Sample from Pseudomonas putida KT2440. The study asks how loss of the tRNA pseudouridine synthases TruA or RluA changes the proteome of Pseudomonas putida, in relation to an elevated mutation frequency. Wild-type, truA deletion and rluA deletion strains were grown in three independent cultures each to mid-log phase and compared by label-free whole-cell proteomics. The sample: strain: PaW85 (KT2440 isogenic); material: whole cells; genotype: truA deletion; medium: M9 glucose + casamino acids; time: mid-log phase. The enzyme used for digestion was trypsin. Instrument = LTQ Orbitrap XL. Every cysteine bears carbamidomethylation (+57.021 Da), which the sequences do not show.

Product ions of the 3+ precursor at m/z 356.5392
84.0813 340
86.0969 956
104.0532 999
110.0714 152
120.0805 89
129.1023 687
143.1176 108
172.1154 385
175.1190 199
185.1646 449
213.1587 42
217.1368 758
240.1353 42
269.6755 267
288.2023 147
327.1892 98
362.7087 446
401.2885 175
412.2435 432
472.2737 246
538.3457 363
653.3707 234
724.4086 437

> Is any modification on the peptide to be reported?
No, nothing to report.

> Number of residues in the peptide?
It has 9 residues.

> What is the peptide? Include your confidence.
* MLVADHLIR - 0.99

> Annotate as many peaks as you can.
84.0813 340 n/a
86.0969 956 immonium L/I
104.0532 999 immonium M
110.0714 152 immonium H
120.0805 89 n/a
129.1023 687 n/a
143.1176 108 n/a
172.1154 385 n/a
175.1190 199 y1
185.1646 449 internal LV-CO
213.1587 42 internal LV
217.1368 758 a2
240.1353 42 n/a
269.6755 267 y4++
288.2023 147 y2
327.1892 98 y5++
362.7087 446 y6++
401.2885 175 y3
412.2435 432 y7++
472.2737 246 n/a
538.3457 363 y4
653.3707 234 y5
724.4086 437 y6

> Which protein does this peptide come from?
Acetyltransferase, GNAT family (PP_0541, Q88QF3), residues 94 to 102.

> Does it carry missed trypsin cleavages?
Missed cleavages: none.

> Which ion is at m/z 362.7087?
The ion y6++ gives the peak at m/z 362.7087; it corresponds to the last 6 residues (ADHLIR), charge 2+.